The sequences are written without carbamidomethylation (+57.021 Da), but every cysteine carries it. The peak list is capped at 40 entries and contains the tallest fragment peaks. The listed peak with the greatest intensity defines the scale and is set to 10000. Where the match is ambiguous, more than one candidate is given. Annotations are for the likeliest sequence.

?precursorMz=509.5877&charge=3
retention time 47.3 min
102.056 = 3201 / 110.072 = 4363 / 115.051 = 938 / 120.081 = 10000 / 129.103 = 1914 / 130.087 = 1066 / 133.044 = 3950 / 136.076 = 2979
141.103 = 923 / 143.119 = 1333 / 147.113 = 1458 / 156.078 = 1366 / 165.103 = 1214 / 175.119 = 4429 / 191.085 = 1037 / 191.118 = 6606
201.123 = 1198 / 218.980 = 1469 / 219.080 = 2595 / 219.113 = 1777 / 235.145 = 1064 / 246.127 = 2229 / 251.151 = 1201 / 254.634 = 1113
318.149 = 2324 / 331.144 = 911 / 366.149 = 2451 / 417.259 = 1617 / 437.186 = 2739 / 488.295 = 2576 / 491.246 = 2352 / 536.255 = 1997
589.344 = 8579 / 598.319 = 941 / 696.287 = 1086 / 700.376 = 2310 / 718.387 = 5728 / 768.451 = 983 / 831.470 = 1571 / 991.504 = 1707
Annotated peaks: 175.12 (y1) | 417.26 (y2) | 488.30 (y3) | 589.34 (y4) | 718.39 (y5) | 831.47 (y6) | 991.50 (y7) | 219.11 (b2) | 366.15 (b3) | 437.19 (b4) | 536.26 (b5) | 696.29 (b6) | 700.38 (y5-H2O) | 191.12 (a2) | 191.09 (internal M[+15.9949]A-CO) | 219.08 (internal M[+15.9949]A) | 318.15 (internal M[+15.9949]AV) | 331.14 (internal AVC) | 102.06 (imm(E)) | 120.08 (imm(F)) | 133.04 (imm(C(cam)))
Peptide matches:
1. AFM[+15.9949]AVCIETAK[+114.0429]R, probability 99%
PTMs: oxidation on M3 and a diglycine remnant of ubiquitin on K11; Formula: C64H107N19O20S2; Error: +2.1 ppm; Backbone bonds with an ion: 10 of 11; Source protein: E3 ubiquitin-protein ligase UBR4 (UBR4, Q5T4S7); Residues: 4308-4319; Organism: Homo sapiens; Observed mass: 1525.741 Da; Residues whose order the peaks leave open: A1-F2

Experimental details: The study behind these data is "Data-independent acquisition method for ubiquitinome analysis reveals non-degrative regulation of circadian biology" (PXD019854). The sample material stems from Homo sapiens. Experimental condition: strain: U2OS; material: cells; treatment: MG132 (proteasome inhibitor); dose: 10 µM; time: 4 h; medium: DMEM with 10% fetal bovine serum; extract: diGly (K-ε-GG) antibody enrichment; fraction: pool P2. The protease here was trypsin. Precursors were fragmented using HCD; instrument: Q Exactive.